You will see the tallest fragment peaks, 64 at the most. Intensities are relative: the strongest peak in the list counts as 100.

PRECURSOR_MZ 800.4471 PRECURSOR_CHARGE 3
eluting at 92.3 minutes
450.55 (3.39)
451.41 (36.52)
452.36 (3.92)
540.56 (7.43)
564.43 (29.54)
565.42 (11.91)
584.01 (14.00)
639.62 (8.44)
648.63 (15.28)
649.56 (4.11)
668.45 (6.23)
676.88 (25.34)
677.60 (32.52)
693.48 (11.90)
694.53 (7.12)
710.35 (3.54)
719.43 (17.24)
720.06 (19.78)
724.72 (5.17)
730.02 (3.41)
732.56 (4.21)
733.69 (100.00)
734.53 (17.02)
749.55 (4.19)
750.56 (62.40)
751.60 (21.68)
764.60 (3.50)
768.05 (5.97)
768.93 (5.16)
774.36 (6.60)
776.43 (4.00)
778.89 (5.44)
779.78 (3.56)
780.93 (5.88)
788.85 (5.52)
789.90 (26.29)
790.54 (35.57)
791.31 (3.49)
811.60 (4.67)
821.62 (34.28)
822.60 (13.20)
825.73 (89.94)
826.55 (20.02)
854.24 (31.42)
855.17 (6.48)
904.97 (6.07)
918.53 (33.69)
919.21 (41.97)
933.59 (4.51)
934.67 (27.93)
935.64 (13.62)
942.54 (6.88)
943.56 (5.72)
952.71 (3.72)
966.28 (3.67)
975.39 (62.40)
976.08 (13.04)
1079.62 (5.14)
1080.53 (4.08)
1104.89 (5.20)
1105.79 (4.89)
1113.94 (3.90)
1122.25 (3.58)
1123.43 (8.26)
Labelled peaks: 451.41 is y1, 564.43 is y2, 693.48 is y3, 750.56 is y4, 821.62 is y5, 934.67 is y6, 1104.89 is y8, 811.60 is b4, 942.54 is b5, 1079.62 is b6, 584.01 is b7 2+, 648.63 is b8 2+, 676.88 is b9 2+, 733.69 is b10 2+, 789.90 is b11 2+, 825.73 is b12 2+, 854.24 is b13 2+, 918.53 is b14 2+, 975.39 is b15 2+, 732.56 is y4-H2O, 639.62 is b8-H2O 2+, 452.36 is y1 isotope, 565.42 is y2 isotope, 751.60 is y4 isotope, 822.60 is y5 isotope, 935.64 is y6 isotope, 1080.53 is b6 isotope
Putative peptide: [TMTpro]-EITYMHSEGILAGELK[TMTpro]
Reliability: 0.99
Lower-ranked matches: none in contention
Molecular formula: C95[13C]14H177N21[15N]4O32S; Mass error: +5.5 ppm; Backbone bonds with an ion: 12 of 15; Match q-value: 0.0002; Observed mass: 2398.319 Da; Order not shown by the fragments: E1-Y4

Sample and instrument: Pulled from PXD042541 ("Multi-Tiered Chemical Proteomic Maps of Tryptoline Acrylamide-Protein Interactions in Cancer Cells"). The sample originates from Homo sapiens. Conditions of this sample: strain: Ramos; material: cells. For digestion, trypsin was used. Fragmentation by CID. Fragment m/z values are accurate only to about 0.5.